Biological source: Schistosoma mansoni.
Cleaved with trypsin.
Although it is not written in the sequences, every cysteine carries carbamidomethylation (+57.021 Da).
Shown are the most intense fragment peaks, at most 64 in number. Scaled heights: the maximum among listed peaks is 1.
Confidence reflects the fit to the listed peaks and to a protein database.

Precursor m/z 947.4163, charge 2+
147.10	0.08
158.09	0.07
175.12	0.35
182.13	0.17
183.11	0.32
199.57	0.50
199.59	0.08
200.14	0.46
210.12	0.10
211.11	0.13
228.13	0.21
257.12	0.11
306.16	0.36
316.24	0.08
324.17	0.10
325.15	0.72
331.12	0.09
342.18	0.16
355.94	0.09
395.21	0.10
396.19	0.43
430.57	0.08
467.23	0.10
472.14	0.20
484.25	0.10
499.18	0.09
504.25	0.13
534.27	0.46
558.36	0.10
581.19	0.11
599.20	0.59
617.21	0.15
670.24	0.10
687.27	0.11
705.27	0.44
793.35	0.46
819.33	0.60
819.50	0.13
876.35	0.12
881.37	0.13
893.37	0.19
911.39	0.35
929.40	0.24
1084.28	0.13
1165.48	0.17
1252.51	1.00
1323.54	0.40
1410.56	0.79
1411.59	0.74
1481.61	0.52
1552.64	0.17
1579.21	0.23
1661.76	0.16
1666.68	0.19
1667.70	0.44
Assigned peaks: y1 +R at 175.12 | y2 +M at 306.16 | y4 +VE at 534.27 | y7 +SGD at 793.35 | y10 +NEE at 1165.48 | y11 +S at 1252.51 | y12 +A at 1323.54 | y13 +S at 1410.56 | y14 +A at 1481.61 | y15 +A at 1552.64 | y16 +N at 1666.68 | b2 +QV at 228.13 | b3 +N at 342.18 | b5 +AA at 484.25 | y1-NH3 at 158.09 | b2-H2O at 210.12 | b2-NH3 at 211.11 | b3-H2O at 324.17 | b3-NH3 at 325.15 | b4-H2O at 395.21 | b4-NH3 at 396.19 | b5-NH3 at 467.23 | a2 at 200.14 | internal NAA at 257.12 | internal SNE at 331.12
Possible peptides:
- QVNAASASNEESGDVEMR, probability 99%
Modifications: none; Calculated mass: 1892.8170 Da; Error: +0.5 ppm; Matched intensity: 53%; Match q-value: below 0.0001; Order not fixed by the main ion series: Q1-V2, N9-E11, S12-D14, V15-E16